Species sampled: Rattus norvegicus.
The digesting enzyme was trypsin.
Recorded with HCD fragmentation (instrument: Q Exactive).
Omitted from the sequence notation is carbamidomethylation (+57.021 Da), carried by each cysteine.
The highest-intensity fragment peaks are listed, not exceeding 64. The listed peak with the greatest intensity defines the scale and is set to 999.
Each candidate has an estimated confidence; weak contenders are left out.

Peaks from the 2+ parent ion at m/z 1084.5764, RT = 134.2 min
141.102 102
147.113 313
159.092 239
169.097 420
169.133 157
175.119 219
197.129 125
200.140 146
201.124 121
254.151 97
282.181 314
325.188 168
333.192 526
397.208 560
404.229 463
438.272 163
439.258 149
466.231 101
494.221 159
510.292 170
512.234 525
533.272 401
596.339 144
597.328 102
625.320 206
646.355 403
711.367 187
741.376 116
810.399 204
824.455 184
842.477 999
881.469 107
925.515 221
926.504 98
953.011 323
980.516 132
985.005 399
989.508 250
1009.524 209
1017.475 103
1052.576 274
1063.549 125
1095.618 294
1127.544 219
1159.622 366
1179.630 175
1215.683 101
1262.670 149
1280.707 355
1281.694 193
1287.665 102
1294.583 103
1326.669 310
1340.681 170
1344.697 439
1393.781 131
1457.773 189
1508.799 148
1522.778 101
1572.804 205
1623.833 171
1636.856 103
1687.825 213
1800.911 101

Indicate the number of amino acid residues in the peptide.
Length: 20 residues.

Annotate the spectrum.
y1 +K at 147.11 | y2 +W at 333.19 | y3 +A at 404.23 | y4 +E at 533.27 | y5 +L at 646.36 | y7 +PV at 842.48 | y8 +M(+15.99) at 989.51 | y10 +GL at 1159.62 | y11 +Q at 1287.67 | y12 +G at 1344.70 | y13 +L at 1457.77 | y14 +D at 1572.80 | y15 +D at 1687.83 | y16 +L at 1800.91 | y18^2 +PA at 985.01 | b2 +AK at 200.14 | b6 at 596.34 | b7 +D at 711.37 | b8 +L at 824.46 | b9 +G at 881.47 | b10 +Q at 1009.52 | b12 +GL at 1179.63 | b13 +M(+15.99) at 1326.67 | b15 +PV at 1522.78 | y8-CH4SO at 925.52 | y10-CH4SO at 1095.62 | y13-CH4SO at 1393.78 | y14-CH4SO at 1508.80 | y15-CH4SO at 1623.83 | y18-CH4SO^2 at 953.01 | b13-CH4SO at 1262.67 | parent-CH4SO^2 at 1052.58 | int. PA-CO at 141.10 | int. PA at 169.10 | int. PV-CO at 169.13 | int. PV at 197.13 | int. PAL at 282.18 | int. PALD at 397.21 | int. PVLEA at 510.29 | int. PALDD at 512.23 | int. PALDDL at 625.32 | Imm-W at 159.09

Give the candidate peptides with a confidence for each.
{"AKPALDDLGQGLM(+15.99)PVLEAWK": 0.99}